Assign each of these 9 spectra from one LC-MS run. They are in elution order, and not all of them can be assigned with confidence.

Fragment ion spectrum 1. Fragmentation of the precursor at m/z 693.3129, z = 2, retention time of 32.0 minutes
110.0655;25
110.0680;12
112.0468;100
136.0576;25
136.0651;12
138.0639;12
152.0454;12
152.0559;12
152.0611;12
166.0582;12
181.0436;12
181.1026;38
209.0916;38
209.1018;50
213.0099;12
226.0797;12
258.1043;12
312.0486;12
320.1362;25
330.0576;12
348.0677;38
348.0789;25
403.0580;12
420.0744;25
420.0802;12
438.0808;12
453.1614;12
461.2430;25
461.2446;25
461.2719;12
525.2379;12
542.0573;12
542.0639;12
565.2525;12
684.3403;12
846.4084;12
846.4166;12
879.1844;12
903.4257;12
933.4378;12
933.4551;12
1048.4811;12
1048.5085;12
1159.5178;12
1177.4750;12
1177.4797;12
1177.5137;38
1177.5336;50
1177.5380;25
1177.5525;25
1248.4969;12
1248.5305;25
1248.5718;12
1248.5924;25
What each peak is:
- 209.1018: b(2)
- 320.1362: b(3)-H2O
- 461.2446: y(5)
- 846.4084: y(10)
- 933.4378: y(11)
- 1048.4811: y(12)
- 1159.5178: y(13)-H2O
- 1177.5137: y(13)
- 1248.5305: y(14)
Candidate sequences:
  HAEDSAGAADAAGSR (0.90)
Modifications: none
Monoisotopic mass: 1384.5967 Da
Error: +10.5 ppm
Explained intensity: 20%
Bond coverage: 6 of 14
Observed mass: 1384.611 Da

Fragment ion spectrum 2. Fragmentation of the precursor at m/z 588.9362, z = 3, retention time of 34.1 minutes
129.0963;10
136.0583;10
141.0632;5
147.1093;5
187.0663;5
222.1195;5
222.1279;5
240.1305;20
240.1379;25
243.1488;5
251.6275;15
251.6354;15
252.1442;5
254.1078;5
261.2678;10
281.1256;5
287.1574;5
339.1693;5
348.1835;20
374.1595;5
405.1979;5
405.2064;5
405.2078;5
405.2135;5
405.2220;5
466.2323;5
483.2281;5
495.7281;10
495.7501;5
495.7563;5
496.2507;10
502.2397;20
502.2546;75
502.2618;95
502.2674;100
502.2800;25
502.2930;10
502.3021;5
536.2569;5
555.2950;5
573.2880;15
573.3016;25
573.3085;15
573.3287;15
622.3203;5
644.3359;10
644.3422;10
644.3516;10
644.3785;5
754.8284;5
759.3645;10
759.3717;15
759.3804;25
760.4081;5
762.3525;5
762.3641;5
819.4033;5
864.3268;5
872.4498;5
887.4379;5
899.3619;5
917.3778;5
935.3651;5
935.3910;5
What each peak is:
- 240.1379: b(2)-H2O
- 251.6354: y(6)²⁺
- 287.1574: y(7)²⁺
- 348.1835: y(4)
- 405.2078: y(5)
- 502.2618: y(6)
- 536.2569: y(13)²⁺
- 555.2950: y(7)-H2O
- 573.3016: y(7)
- 644.3359: y(8)
- 759.3645: y(9)
- 887.4379: y(11)
- 917.3778: b(9)-H2O
- 935.3910: b(9)
Candidate sequences:
  EKPATS[+79.9663]PSGADAAPGSGGK (0.80)
  EKPAT[+79.9663]SPSGADAAPGSGGK (0.20)
Positional isomers that this scan does not fully resolve.
Observed mass: 1763.787 Da

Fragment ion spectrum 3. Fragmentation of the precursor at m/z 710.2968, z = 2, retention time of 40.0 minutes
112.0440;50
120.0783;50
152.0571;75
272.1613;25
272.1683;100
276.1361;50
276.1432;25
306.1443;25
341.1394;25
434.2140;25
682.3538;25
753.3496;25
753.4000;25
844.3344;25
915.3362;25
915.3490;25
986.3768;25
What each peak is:
- 120.0783: F immonium
- 272.1683: y(2)
- 306.1443: b(3)
- 915.3362: y(9)
- 986.3768: y(10)
Candidate sequences:
  SAFQAAGSGM[+15.9949]GS[+79.9663]PR (0.80)
  SAFQAAGS[+79.9663]GM[+15.9949]GSPR (0.10)
Positional isomers that this scan does not fully resolve.
Observed mass: 1418.579 Da

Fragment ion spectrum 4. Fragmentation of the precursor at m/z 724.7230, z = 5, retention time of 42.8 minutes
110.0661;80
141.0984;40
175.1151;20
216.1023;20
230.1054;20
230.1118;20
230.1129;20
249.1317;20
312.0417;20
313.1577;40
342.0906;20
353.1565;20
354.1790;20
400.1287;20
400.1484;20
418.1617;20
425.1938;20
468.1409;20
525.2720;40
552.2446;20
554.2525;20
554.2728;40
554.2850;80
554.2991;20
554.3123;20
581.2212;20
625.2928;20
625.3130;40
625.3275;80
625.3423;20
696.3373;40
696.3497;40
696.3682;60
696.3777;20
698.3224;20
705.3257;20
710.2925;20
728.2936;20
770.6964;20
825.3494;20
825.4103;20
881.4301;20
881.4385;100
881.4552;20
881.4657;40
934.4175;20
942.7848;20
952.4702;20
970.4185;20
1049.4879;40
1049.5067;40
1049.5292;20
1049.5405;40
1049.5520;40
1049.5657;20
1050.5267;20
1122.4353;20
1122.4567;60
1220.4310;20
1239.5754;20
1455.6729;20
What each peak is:
- 249.1317: y(4)²⁺
- 313.1577: y(6)²⁺
- 354.1790: PAGGA internal
- 400.1484: b(5)-H2O
- 418.1617: b(5)
- 525.2720: y(12)²⁺
- 554.2850: y(5)
- 625.3130: y(6)
- 696.3497: y(7)
- 698.3224: b(9)-H2O
- 881.4301: y(10)
- 952.4702: y(11)
- 1049.5292: y(12)
Candidate sequences:
  SDGSAVAAGHS[+79.9663]PSDVHNSGGSGHGGSAFPAGGAAAGHNAR (0.35)
  SDGSAVAAGHSPS[+79.9663]DVHNSGGSGHGGSAFPAGGAAAGHNAR (0.05)
Positional isomers that this scan does not fully resolve.
Observed mass: 3618.579 Da

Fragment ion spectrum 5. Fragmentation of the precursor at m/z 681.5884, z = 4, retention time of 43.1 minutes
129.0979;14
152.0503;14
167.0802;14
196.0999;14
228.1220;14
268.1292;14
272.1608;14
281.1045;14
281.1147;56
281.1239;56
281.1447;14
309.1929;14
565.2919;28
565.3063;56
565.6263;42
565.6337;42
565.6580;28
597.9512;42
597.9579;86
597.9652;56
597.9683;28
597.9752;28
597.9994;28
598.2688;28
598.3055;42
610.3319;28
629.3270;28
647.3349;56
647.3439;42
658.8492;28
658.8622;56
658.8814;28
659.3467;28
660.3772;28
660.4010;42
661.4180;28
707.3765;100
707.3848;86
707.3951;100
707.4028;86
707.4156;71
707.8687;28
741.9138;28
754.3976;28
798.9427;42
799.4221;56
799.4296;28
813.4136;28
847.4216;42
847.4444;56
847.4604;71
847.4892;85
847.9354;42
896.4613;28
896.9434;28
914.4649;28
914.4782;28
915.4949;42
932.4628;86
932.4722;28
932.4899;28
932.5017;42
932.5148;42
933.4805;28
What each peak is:
- 597.9579: y(18)³⁺
- 610.3319: y(12)²⁺
- 629.3270: b(7)-H2O
- 647.3349: b(7)
- 658.8622: y(13)²⁺
- 660.3772: y(6)
- 707.3848: y(14)²⁺
- 813.4136: b(9)-H2O
- 847.4444: y(18)-H3PO4²⁺
- 914.4649: b(10)-H2O
- 932.4722: b(10)
Candidate sequences:
  KTAASSTPSTPGGS[+79.9663]PPGTASSRPPPPPR (0.60)
Observed mass: 2722.324 Da

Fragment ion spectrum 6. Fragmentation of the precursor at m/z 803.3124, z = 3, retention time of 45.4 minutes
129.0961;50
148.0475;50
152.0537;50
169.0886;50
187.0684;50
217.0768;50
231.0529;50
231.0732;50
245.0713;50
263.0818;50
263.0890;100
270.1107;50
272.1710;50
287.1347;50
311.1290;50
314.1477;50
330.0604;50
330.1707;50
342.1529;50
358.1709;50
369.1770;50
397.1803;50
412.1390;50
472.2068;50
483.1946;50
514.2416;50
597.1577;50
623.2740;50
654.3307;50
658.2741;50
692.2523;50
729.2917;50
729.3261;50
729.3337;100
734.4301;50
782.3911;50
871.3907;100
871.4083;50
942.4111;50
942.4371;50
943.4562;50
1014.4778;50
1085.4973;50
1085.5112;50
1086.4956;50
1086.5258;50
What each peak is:
- 263.0890: y(2)
- 287.1347: b(4)
- 358.1709: b(5)
- 397.1803: b(6)-H2O
- 472.2068: b(7)
- 658.2741: b(9)
- 729.3261: b(10)
- 871.3907: b(12)
- 942.4371: b(13)
Candidate sequences:
  ASGAAGGGEAAAAADDGDDDAGDAADDE (0.90)
Modifications: none
Monoisotopic mass: 2406.8804 Da
Error: +14.5 ppm
Explained intensity: 22%
Bond coverage: 8 of 27
Observed mass: 2406.915 Da

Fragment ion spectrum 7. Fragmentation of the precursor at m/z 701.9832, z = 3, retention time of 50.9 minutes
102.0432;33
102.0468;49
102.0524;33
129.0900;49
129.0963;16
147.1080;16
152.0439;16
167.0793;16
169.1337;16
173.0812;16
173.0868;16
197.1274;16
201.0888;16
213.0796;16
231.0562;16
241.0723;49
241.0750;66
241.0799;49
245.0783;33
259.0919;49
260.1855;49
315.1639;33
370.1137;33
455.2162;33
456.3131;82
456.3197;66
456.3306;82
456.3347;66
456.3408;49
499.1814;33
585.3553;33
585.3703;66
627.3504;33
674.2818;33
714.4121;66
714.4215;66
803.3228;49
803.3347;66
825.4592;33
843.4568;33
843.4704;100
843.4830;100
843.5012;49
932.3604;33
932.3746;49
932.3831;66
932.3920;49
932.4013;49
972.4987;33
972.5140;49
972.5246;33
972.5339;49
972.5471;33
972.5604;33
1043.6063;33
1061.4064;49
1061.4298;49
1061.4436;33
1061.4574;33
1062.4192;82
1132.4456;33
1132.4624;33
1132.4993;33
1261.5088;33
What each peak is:
- 456.3197: y(4)
- 585.3703: y(5)
- 674.2818: b(6)
- 714.4121: y(6)
- 803.3228: b(7)
- 825.4592: y(7)-H2O
- 843.4568: y(7)
- 932.3604: b(8)
- 972.4987: y(8)
- 1061.4064: b(9)
- 1132.4456: b(10)
Candidate sequences:
  KADDDEEEEAEEEEPVIK (0.90)
Modifications: none
Monoisotopic mass: 2102.9015 Da
Error: +12.5 ppm
Explained intensity: 18%
Bond coverage: 9 of 17
Observed mass: 2102.928 Da

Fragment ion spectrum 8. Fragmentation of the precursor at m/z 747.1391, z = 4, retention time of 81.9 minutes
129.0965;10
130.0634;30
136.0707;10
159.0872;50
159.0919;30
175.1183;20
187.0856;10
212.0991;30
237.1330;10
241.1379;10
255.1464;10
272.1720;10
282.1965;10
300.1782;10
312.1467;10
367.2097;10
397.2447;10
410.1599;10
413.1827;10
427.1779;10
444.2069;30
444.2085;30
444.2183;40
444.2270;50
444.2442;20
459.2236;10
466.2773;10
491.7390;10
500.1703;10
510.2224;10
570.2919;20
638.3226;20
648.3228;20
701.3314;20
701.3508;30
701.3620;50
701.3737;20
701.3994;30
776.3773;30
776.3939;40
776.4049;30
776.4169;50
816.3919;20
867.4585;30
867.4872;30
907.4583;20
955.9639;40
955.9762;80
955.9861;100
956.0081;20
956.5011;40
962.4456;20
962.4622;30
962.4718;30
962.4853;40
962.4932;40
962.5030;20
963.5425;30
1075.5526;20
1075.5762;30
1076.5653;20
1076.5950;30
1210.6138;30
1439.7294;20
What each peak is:
- 159.0919: W immonium
- 175.1183: y(1)
- 413.1827: PEW internal
- 444.2183: y(4)
- 701.3620: y(7)
- 776.3939: b(7)
- 816.3919: y(8)
- 907.4583: y(16)²⁺
- 955.9762: y(17)²⁺
- 962.4718: b(8)
- 1075.5526: b(9)
- 1076.5653: b(18)-H2O²⁺
Candidate sequences:
  KYQGDALWLPNTTRPEWLDGSLPGDR (0.90)
Modifications: none
Monoisotopic mass: 2984.4781 Da
Error: +16.5 ppm
Explained intensity: 23%
Bond coverage: 8 of 25
Observed mass: 2984.527 Da

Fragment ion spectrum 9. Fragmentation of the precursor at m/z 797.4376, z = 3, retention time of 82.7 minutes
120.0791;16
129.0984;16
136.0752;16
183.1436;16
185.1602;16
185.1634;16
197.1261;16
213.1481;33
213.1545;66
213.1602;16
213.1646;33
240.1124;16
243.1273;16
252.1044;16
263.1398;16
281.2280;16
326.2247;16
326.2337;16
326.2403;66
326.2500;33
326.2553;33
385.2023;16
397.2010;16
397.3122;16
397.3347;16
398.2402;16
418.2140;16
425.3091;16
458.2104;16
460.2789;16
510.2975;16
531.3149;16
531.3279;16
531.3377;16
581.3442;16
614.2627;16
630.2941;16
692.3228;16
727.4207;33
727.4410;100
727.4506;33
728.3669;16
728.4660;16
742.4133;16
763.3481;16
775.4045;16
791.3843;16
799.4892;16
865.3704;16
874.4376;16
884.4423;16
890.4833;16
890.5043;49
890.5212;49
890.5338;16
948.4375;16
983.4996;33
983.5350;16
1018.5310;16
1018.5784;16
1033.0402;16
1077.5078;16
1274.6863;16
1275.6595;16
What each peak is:
- 136.0752: Y immonium
- 185.1634: a(2)
- 213.1602: b(2)
- 326.2403: b(3)
- 425.3091: b(4)
- 460.2789: y(4)
- 510.2975: PVAEL internal
- 531.3149: y(5)
- 727.4410: y(7)
- 799.4892: b(8)
- 890.5043: y(8)
- 983.4996: y(19)²⁺
- 1018.5784: y(9)
- 1033.0402: y(20)²⁺
- 1274.6863: y(12)
Candidate sequences:
  VIIVPGYGM[+15.9949]AVANAQYPVAELAK (0.90)
Modifications: oxidation on M9
Monoisotopic mass: 2389.2716 Da
Error: +8.1 ppm
Explained intensity: 30%
Bond coverage: 10 of 22
Observed mass: 2389.291 Da

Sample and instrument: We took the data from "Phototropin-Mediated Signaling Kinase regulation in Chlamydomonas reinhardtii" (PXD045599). Sample species: Chlamydomonas reinhardtii. Peptides were generated by digestion with trypsin. For these measurements the instrument was TripleTOF 5600.